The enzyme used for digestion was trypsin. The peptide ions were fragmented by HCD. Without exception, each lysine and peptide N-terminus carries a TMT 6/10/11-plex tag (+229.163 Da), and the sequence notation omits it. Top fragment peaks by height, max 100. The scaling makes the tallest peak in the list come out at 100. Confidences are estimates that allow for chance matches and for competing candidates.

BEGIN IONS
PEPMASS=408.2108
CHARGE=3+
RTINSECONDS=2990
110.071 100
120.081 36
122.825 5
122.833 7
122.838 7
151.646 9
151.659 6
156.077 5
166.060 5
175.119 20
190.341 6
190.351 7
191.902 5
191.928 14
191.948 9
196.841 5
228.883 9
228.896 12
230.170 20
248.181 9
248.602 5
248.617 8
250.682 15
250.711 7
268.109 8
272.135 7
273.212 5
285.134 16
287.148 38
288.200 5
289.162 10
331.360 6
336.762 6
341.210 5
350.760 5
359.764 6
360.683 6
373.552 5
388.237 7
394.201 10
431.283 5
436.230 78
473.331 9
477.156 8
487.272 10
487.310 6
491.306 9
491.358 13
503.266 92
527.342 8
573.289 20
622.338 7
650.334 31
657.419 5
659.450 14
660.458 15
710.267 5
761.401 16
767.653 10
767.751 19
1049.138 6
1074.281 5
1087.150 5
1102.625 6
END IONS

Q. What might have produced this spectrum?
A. ASDFHFNR (very high, 99%)

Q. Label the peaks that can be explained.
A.
110.071	immonium H
120.081	immonium F
175.119	y1
230.170	whole tag
272.135	y2-NH3
273.212	a1
285.134	internal FH
287.148	y4²⁺
289.162	y2
360.683	y5²⁺
388.237	b2
394.201	b5²⁺
436.230	y3
503.266	b3
573.289	y4
622.338	a4
650.334	b4

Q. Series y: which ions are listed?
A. y1, y2, y3, y4 and y5.